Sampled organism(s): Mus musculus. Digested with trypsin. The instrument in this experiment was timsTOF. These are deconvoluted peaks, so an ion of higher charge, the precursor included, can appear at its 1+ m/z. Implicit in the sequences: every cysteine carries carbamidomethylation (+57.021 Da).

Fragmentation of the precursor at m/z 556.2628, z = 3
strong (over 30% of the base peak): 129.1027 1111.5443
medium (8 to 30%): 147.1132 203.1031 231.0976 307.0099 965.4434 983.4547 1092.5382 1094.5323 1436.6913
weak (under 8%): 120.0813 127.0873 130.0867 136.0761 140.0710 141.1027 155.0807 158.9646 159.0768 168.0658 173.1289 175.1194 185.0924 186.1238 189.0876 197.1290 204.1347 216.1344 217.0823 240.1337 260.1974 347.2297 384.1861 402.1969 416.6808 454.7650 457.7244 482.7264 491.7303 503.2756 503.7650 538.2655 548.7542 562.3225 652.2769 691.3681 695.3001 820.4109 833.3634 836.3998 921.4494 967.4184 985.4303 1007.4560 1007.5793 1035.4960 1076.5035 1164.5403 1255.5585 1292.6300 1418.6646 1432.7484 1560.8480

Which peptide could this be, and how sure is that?
TEGSKENTEENTSLK, 99%

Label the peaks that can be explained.
147.1132 y1, 260.1974 y2, 347.2297 y3, 562.3225 y5, 691.3681 y6, 820.4109 y7, 921.4494 y8, 1035.4960 y9, 1164.5403 y10, 1292.6300 y11, 1436.6913 y13, 231.0976 b2, 129.1027 y1-18, 130.0867 y1-17, 402.1969 y7-17(2+), 1418.6646 y13-18, 652.2769 b12-17(2+), 695.3001 b13-18(2+), 203.1031 a2